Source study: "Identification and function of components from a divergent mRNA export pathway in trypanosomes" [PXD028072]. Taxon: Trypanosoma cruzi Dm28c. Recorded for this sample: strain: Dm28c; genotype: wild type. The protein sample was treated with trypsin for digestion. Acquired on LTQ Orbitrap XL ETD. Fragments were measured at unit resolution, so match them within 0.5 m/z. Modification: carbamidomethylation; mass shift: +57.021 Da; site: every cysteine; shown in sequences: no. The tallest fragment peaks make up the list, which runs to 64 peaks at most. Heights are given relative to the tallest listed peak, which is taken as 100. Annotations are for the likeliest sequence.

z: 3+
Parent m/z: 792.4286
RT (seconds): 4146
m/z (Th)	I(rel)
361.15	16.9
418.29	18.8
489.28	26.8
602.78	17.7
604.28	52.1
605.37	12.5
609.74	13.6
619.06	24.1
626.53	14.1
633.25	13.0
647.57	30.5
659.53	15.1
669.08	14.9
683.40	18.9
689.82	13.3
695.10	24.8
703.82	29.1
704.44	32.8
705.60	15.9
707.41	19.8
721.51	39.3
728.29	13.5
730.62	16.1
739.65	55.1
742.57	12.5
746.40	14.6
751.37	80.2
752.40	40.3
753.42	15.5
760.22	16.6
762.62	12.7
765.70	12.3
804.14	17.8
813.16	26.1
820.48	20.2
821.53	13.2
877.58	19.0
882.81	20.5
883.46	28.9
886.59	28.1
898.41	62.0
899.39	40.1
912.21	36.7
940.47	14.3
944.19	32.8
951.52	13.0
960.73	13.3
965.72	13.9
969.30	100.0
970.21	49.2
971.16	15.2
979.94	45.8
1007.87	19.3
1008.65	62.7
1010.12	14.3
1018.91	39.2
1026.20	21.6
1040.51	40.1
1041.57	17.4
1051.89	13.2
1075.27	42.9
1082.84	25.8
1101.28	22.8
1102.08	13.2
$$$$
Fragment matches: y(3)+ at 361.15, y(4)+ at 418.29, y(5)+ at 489.28, y(6)+ at 604.28, y(6)+ isotope at 605.37, b(12)++ at 619.06, b(13)-H2O++ at 659.53, b(14)++ at 703.82, b(15)++ at 739.65, y(7)+ at 751.37, y(7)+ isotope at 752.40, b(16)++ at 813.16, b(17)-H2O++ at 877.58, b(17)++ at 886.59, y(8)+ at 898.41, y(8)+ isotope at 899.39, y(18)++ at 940.47, b(18)++ at 944.19, y(19)++ or y(9)+ at 969.30, b(19)++ at 979.94, y(20)++ at 1018.91, y(10)+ at 1040.51, y(10)+ isotope at 1041.57, y(21)++ at 1075.27, b(22)++ at 1101.28
Best hit: ILLVGDPGRVDTVAAFFDAGSVR
Certainty: 0.99
Theoretical neutral mass: 2374.2645 Da
Backbone bonds with an ion: 13 of 22
Protein: Nucleoside phosphorylase (TCDM_03298, V5BP86)
Position in protein: 38-60
Species: Trypanosoma cruzi
Residues whose order the peaks leave open: V4-G5, D6-T12, S21-V22